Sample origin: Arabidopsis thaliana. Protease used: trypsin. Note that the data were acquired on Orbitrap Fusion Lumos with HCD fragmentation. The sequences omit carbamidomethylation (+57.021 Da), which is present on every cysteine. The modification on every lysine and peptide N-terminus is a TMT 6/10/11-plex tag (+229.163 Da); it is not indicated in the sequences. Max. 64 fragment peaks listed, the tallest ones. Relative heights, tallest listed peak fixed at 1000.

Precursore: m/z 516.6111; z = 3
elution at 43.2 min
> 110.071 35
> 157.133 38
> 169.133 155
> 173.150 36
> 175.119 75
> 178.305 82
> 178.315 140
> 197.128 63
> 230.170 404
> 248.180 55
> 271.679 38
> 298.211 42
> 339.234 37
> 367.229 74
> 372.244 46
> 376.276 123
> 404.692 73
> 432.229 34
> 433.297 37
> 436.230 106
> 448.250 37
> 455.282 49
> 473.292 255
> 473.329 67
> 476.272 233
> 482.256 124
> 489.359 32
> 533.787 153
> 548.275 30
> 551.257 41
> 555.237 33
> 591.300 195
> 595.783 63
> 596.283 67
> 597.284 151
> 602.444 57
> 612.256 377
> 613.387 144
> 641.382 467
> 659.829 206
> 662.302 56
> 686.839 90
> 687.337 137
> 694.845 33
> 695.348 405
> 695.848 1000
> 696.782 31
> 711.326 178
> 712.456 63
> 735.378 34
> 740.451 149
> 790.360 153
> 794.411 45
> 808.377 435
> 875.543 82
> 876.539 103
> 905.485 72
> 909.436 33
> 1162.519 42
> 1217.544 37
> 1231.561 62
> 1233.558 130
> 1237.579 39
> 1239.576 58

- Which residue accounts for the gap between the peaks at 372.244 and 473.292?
  It works out to 101.048, which fits threonine (T) (residue mass 101.048).

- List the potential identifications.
  AATPAVPVGGCYR - 0.99

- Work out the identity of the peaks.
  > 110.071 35 [?]
> 157.133 38 [?]
> 169.133 155 [?]
> 173.150 36 [?]
> 175.119 75 [y1]
> 178.305 82 [?]
> 178.315 140 [?]
> 197.128 63 [?]
> 230.170 404 [cleaved tag]
> 248.180 55 [?]
> 271.679 38 [?]
> 298.211 42 [?]
> 339.234 37 [?]
> 367.229 74 [?]
> 372.244 46 [b2]
> 376.276 123 [?]
> 404.692 73 [y7++]
> 432.229 34 [?]
> 433.297 37 [?]
> 436.230 106 [?]
> 448.250 37 [?]
> 455.282 49 [b3-H2O]
> 473.292 255 [b3]
> 473.329 67 [?]
> 476.272 233 [?]
> 482.256 124 [?]
> 489.359 32 [?]
> 533.787 153 [?]
> 548.275 30 [?]
> 551.257 41 [?]
> 555.237 33 [y4]
> 591.300 195 [?]
> 595.783 63 [?]
> 596.283 67 [?]
> 597.284 151 [?]
> 602.444 57 [?]
> 612.256 377 [y5]
> 613.387 144 [a5]
> 641.382 467 [b5]
> 659.829 206 [?]
> 662.302 56 [?]
> 686.839 90 [?]
> 687.337 137 [?]
> 694.845 33 [?]
> 695.348 405 [?]
> 695.848 1000 [?]
> 696.782 31 [?]
> 711.326 178 [y6]
> 712.456 63 [a6]
> 735.378 34 [?]
> 740.451 149 [b6]
> 790.360 153 [?]
> 794.411 45 [?]
> 808.377 435 [y7]
> 875.543 82 [?]
> 876.539 103 [?]
> 905.485 72 [?]
> 909.436 33 [?]
> 1162.519 42 [?]
> 1217.544 37 [?]
> 1231.561 62 [?]
> 1233.558 130 [?]
> 1237.579 39 [?]
> 1239.576 58 [?]

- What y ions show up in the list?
  y1, y4, y5, y6 and y7.

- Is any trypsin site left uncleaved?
  No missed sites.

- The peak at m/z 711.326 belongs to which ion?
  Ion y6 is the peak at m/z 711.326: the last 6 residues (VGGCYR), charge 1+.